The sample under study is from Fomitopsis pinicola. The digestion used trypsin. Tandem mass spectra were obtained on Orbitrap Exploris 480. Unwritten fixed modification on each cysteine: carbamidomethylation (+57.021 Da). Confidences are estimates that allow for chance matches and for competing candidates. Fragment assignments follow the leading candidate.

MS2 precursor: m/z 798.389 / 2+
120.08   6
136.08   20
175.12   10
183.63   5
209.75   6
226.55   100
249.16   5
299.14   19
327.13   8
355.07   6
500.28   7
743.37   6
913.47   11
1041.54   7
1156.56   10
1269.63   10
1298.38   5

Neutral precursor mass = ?
Take the m/z, subtract 1.00728, multiply what remains by 2, and you get 1594.763 Da.

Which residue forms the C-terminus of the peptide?
R = arginine.

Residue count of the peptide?
The peptide has 13 residues.

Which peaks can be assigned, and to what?
136.08 imm(Y); 175.12 y1; 299.14 a2; 327.13 b2; 500.28 y4; 743.37 y6; 913.47 y8; 1041.54 y9; 1156.56 y10; 1269.63 y11

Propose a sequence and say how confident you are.
YYLDQGLENPLDR (prob. 99%)

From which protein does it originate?
Dynein heavy chain, cytoplasmic (FOMPIDRAFT_150781, S8DMC6, Fomitopsis schrenkii), residues 713 to 725.